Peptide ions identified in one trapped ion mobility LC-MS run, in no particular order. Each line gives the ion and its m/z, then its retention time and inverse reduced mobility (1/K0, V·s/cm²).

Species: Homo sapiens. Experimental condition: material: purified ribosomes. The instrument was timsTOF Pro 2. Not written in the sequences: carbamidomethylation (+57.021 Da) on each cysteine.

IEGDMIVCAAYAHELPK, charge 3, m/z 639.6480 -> 1/K0 0.932, RT 72.2 min
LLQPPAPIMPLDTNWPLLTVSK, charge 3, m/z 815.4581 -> 1/K0 0.973, RT 105.0 min
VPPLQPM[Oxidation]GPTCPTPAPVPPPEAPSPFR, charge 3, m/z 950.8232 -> 1/K0 1.003, RT 94.0 min
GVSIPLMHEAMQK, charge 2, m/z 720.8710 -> 1/K0 1.046, RT 63.4 min
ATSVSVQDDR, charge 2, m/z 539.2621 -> 1/K0 0.845, RT 16.0 min
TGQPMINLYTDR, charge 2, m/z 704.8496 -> 1/K0 0.981, RT 61.2 min
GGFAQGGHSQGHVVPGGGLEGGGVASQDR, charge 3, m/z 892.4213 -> 1/K0 0.995, RT 38.0 min
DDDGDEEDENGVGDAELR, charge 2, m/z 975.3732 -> 1/K0 1.060, RT 38.7 min
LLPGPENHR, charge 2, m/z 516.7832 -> 1/K0 0.866, RT 20.6 min
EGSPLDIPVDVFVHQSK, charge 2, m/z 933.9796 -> 1/K0 1.158, RT 93.0 min
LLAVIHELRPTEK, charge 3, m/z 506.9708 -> 1/K0 0.807, RT 53.0 min
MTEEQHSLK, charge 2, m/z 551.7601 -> 1/K0 0.883, RT 10.2 min
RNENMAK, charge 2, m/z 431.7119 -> 1/K0 0.778, RT 2.0 min
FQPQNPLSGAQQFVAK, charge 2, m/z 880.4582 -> 1/K0 1.123, RT 75.4 min
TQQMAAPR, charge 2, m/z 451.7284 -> 1/K0 0.773, RT 13.5 min
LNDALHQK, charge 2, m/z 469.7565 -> 1/K0 0.815, RT 11.1 min
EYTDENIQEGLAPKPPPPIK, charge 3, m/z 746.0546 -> 1/K0 1.000, RT 62.3 min
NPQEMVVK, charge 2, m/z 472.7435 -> 1/K0 0.820, RT 24.3 min
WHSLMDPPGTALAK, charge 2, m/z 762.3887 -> 1/K0 1.040, RT 61.5 min
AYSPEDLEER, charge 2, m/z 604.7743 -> 1/K0 0.901, RT 38.2 min
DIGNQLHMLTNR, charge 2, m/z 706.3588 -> 1/K0 0.976, RT 60.8 min
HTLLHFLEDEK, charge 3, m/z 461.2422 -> 1/K0 0.811, RT 57.0 min
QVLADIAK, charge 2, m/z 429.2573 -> 1/K0 0.795, RT 40.0 min
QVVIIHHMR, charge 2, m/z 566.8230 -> 1/K0 0.901, RT 20.7 min
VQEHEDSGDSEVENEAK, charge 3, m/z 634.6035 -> 1/K0 0.888, RT 13.9 min
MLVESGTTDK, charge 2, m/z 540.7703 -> 1/K0 0.865, RT 23.8 min
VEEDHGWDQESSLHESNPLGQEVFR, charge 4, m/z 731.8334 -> 1/K0 0.958, RT 67.7 min
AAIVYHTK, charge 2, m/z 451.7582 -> 1/K0 0.814, RT 14.2 min
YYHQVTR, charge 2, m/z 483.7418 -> 1/K0 0.822, RT 10.0 min
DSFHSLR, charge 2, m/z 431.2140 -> 1/K0 0.781, RT 19.6 min
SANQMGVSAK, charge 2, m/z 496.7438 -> 1/K0 0.807, RT 13.9 min
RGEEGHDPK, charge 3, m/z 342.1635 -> 1/K0 0.668, RT 0.6 min
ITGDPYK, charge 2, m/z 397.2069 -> 1/K0 0.734, RT 17.5 min
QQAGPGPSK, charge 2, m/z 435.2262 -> 1/K0 0.753, RT 12.2 min
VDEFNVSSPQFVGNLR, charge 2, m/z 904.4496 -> 1/K0 1.081, RT 79.7 min
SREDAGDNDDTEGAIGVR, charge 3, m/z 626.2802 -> 1/K0 0.882, RT 25.3 min
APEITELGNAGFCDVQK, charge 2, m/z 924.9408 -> 1/K0 1.107, RT 46.5 min
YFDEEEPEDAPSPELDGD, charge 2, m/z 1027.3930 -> 1/K0 1.153, RT 70.0 min
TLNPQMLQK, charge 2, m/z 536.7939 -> 1/K0 0.852, RT 42.1 min
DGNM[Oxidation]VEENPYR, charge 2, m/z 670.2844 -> 1/K0 0.910, RT 24.2 min
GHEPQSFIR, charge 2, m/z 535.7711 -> 1/K0 0.860, RT 24.6 min
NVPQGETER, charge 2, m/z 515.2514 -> 1/K0 0.833, RT 10.5 min
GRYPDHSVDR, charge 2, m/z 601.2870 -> 1/K0 0.887, RT 9.5 min
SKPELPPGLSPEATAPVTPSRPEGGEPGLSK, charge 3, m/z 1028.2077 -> 1/K0 1.027, RT 64.2 min
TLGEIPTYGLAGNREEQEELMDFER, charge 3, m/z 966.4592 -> 1/K0 1.008, RT 87.8 min
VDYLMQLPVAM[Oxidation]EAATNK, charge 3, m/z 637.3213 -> 1/K0 0.865, RT 53.9 min
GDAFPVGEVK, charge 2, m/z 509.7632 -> 1/K0 0.829, RT 48.6 min
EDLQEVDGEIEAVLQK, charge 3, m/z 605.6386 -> 1/K0 0.856, RT 95.2 min
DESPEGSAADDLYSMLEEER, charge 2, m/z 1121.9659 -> 1/K0 1.180, RT 96.2 min
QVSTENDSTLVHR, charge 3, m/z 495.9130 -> 1/K0 0.788, RT 21.6 min
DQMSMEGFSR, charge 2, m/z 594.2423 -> 1/K0 0.889, RT 46.6 min
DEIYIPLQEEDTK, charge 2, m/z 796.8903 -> 1/K0 1.031, RT 73.9 min